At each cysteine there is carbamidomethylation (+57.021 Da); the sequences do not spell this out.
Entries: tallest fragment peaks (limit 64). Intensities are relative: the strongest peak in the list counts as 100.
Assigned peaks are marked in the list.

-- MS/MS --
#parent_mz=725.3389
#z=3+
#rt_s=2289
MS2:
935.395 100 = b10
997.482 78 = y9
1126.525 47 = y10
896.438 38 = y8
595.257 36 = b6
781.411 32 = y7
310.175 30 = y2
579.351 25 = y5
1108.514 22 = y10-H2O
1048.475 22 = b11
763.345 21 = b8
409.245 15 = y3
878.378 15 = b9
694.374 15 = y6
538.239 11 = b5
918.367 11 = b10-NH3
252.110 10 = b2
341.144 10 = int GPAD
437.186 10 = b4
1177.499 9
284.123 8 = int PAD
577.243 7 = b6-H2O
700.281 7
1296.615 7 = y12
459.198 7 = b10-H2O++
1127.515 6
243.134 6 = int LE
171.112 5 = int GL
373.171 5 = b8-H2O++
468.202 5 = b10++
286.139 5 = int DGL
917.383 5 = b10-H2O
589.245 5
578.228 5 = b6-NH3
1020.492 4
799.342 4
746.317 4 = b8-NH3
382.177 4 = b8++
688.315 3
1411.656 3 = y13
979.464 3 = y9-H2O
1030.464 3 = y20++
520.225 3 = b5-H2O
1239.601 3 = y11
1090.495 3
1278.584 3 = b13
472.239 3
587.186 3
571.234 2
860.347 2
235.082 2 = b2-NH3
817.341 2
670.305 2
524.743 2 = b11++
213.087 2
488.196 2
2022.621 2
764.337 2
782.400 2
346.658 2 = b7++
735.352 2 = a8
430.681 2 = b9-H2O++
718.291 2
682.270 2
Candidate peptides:
  NHGQTGPADGLETDSN(deam)GLVYK: 99%
PTMs: deamidation on N16
Precursor mass error: +1.2 ppm
Share of listed intensity explained: 90%
Backbone bonds with an ion: 17 of 20
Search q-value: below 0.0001
Precursor neutral mass: 2172.995 Da

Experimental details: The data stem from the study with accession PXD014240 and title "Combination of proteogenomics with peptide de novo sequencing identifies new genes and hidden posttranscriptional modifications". Species: Sordaria macrospora. The sample: strain: R19027 (wild type); genotype: wild type; genome: PRJNA391581; material: mycelium; time: 7 days; medium: BMM liquid medium; method: trypsin digestion, pH 8. The digesting enzyme was trypsin.